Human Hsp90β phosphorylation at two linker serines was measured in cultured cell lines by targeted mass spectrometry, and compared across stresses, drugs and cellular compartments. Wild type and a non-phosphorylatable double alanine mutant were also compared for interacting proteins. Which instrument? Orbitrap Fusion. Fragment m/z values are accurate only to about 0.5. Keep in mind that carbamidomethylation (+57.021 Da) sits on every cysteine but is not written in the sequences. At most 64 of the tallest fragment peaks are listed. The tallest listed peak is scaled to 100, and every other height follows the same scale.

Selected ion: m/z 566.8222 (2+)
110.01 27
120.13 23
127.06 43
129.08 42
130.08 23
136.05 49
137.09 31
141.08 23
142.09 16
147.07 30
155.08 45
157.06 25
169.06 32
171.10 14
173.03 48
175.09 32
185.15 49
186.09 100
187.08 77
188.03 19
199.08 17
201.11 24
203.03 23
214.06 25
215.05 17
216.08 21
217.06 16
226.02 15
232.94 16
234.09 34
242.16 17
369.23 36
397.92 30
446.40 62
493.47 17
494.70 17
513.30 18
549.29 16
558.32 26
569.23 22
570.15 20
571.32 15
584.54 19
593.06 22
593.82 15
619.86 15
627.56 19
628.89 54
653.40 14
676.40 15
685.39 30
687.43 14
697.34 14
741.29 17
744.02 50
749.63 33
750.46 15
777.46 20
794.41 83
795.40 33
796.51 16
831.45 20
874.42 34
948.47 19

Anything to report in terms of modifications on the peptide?
Yes. The peptide carries the following: a heavy SILAC label on R11.

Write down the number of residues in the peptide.
Length: 11 residues.

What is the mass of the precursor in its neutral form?
Take the m/z, subtract 1.00728, multiply what remains by 2, and you get 1131.630 Da.

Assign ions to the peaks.
794.41: y7, 446.40: y8^2, 185.15: y1 or b2, 369.23: y3, 795.40: y7 iso1, 397.92: y7^2, 157.06: a2, 214.06: a3, 569.23: y5, 777.46: y7-NH3, 948.47: y9 or b10, 242.16: b3, 697.34: y6

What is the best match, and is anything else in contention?
LAGPPQSLPSR(+10.01)
Chance of being right: 99%
Alternative assignments: none

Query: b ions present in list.
b3.

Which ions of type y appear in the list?
y3, y5, y6, y7 and y8.

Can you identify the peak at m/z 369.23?
m/z 369.23 = y3; the last 3 residues (PSR), charge 1+.